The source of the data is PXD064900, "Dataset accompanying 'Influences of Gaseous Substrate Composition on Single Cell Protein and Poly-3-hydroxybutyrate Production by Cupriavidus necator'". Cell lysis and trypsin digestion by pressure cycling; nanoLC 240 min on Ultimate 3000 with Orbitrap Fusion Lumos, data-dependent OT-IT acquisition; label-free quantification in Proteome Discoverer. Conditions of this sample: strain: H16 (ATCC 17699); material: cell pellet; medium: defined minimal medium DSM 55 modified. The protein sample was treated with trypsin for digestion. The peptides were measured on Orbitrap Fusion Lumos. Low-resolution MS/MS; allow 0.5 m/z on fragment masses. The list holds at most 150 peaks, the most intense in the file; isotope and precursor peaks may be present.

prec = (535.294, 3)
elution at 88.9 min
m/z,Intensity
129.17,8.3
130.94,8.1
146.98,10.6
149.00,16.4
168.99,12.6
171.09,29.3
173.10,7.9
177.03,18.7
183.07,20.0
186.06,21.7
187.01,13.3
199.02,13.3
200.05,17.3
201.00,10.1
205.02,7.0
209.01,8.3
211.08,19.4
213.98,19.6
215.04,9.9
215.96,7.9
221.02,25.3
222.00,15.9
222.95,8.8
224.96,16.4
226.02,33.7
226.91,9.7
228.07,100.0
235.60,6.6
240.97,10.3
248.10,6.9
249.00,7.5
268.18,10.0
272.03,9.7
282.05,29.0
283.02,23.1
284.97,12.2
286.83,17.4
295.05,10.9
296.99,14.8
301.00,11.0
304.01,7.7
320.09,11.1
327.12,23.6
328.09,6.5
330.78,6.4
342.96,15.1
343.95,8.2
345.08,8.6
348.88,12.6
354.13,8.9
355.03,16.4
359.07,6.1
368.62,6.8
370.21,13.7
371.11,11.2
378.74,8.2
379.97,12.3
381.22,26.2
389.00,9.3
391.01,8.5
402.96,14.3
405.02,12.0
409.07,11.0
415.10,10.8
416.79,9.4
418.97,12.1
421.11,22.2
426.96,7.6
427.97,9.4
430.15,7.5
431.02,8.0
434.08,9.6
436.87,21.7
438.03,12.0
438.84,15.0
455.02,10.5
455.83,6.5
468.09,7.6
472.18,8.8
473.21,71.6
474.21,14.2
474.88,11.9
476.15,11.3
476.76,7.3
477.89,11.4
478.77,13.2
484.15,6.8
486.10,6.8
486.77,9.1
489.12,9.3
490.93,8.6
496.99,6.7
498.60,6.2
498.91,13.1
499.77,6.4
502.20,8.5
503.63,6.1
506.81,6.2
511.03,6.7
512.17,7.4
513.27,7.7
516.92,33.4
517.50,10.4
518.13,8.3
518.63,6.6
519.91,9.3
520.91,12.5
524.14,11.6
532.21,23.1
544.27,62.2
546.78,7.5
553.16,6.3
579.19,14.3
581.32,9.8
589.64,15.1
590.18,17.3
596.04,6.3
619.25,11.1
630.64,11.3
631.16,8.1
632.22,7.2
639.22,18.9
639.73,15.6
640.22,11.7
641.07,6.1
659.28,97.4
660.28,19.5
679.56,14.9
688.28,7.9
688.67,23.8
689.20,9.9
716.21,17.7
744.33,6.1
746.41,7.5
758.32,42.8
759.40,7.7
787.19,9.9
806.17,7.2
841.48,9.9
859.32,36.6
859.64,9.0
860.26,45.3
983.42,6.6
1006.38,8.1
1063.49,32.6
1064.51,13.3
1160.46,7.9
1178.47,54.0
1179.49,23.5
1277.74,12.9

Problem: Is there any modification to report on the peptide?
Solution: No modifications to list.

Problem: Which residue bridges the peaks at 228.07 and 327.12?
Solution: They sit 99.05 apart, and that matches valine (V) (residue mass 99.07).

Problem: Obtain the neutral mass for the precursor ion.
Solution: (m/z − 1.00728) × 3 = 1602.860 Da.

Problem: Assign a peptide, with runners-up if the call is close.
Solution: INVVDGFTVDAPKTK
How sure: very strong, 99%

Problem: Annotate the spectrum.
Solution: 146.98 -> y1, 248.10 -> y2, 473.21 -> y4, 544.27 -> y5, 659.28 -> y6, 758.32 -> y7, 859.32 -> y8, 430.15 -> y8^2, 1006.38 -> y9, 503.63 -> y9^2, 1063.49 -> y10, 532.21 -> y10^2, 1178.47 -> y11, 589.64 -> y11^2, 639.22 -> y12^2, 228.07 -> b2, 327.12 -> b3, 1160.46 -> y11-H2O, 524.14 -> b5-NH3, 200.05 -> a2, 513.27 -> a5, 474.21 -> y4 isotope, 660.28 -> y6 isotope, 759.40 -> y7 isotope, 1064.51 -> y10 isotope, 1179.49 -> y11 isotope

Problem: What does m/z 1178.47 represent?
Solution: Assignment for m/z 1178.47: y11, i.e. the last 11 residues (DGFTVDAPKTK), charge 1+.

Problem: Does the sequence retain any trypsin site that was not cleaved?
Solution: The peptide has 1, after K13.

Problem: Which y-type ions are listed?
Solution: y1, y2, y4, y5, y6, y7, y8, y9, y10, y11 and y12.

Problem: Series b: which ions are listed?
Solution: b2 and b3.